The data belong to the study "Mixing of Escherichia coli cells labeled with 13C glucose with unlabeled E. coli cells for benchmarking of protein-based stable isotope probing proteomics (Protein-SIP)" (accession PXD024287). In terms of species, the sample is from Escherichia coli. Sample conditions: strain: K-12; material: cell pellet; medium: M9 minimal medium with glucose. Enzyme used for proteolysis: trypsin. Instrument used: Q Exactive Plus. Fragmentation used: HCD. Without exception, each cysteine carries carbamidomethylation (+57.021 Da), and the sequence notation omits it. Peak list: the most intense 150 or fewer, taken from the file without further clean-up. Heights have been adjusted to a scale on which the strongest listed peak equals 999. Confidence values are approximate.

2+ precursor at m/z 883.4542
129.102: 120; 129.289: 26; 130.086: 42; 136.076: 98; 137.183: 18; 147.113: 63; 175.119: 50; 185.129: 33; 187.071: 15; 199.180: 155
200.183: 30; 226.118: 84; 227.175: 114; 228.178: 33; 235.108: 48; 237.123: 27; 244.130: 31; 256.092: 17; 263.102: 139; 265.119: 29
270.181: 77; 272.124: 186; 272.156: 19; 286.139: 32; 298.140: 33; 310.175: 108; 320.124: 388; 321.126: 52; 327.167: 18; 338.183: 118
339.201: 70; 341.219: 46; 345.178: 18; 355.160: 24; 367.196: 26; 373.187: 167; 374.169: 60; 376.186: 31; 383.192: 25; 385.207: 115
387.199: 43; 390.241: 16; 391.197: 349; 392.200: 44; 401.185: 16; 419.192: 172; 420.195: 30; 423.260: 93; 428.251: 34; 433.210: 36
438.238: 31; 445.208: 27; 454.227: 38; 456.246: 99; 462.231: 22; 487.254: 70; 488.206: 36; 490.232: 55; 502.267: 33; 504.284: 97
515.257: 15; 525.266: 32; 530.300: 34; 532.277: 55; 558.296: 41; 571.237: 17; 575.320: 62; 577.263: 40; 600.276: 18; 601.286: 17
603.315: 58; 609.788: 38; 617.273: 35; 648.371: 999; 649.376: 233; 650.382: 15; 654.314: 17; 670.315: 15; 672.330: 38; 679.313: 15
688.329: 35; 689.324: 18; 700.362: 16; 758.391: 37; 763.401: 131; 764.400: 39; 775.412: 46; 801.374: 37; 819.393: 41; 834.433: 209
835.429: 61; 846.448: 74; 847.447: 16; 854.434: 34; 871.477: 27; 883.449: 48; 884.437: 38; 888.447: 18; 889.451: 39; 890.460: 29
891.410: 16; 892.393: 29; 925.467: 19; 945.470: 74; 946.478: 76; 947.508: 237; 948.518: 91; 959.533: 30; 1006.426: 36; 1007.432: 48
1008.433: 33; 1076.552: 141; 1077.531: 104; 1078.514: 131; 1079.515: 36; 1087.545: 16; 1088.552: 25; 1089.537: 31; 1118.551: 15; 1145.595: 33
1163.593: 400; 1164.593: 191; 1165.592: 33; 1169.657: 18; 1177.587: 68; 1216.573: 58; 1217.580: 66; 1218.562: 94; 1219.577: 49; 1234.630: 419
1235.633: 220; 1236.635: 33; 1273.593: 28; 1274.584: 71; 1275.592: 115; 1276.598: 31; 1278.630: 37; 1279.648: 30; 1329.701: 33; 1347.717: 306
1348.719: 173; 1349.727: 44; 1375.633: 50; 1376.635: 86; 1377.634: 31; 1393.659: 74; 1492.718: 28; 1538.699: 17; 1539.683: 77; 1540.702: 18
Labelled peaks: y1 +K = 147.113, y2 +Y = 310.175, y3 +L = 423.260, y5 +PQ = 648.371, y6 +D = 763.401, y7 +A = 834.433, y9 +EL = 1076.552, y10 +S = 1163.593, y11 +A = 1234.630, y12 +L = 1347.717, b2 +FD = 263.102, b3 +G = 320.124, b4 +V = 419.192, b5 +L = 532.277, b6 +A = 603.315, b8 +SE = 819.393, y1-H2O = 129.102, y1-NH3 = 130.086, y12-H2O = 1329.701, b4-H2O = 401.185, b7-H2O = 672.330, b8-H2O = 801.374, a2 = 235.108, a4 = 391.197, a5 = 504.284, a6 = 575.320, p^2+ = 883.449, LA internal = 185.129, AD internal = 187.071, PQ internal = 226.118, GVL internal = 270.181, DGV internal = 272.124, PQL internal = 339.201, GVLA internal = 341.219, DGVL internal = 385.207, DPQL internal = 454.227, PQLY internal = 502.267, imm. Y = 136.076, b3 isotope = 321.126, a4 isotope = 392.200, b4 isotope = 420.195, y5 isotope = 649.376, y5 2nd isotope = 650.382, y6 isotope = 764.400, y7 isotope = 835.429, y10 isotope = 1164.593, y10 2nd isotope = 1165.592, y11 isotope = 1235.633, y11 2nd isotope = 1236.635, y12 isotope = 1348.719, y12 2nd isotope = 1349.727
Candidate sequences:
  FDGVLASELADPQLYK (0.99)
Modifications: none | Calculated monoisotopic mass: 1764.8934 Da | Precursor error: +0.2 ppm | Taxon: Escherichia coli | Observed mass: 1764.894 Da | Residues the ladder does not order: F1-D2, P12-Q13
Likely also present: LPYGVQADEQDCQDAIAFIQPDR, 3+, precursor 883.74. Ions: y1 = 175.119, y3 = 387.199, y4 = 515.257, b5 = 530.300, y6 = 775.412, y7 = 846.448, y8 = 959.533, y10 = 1145.595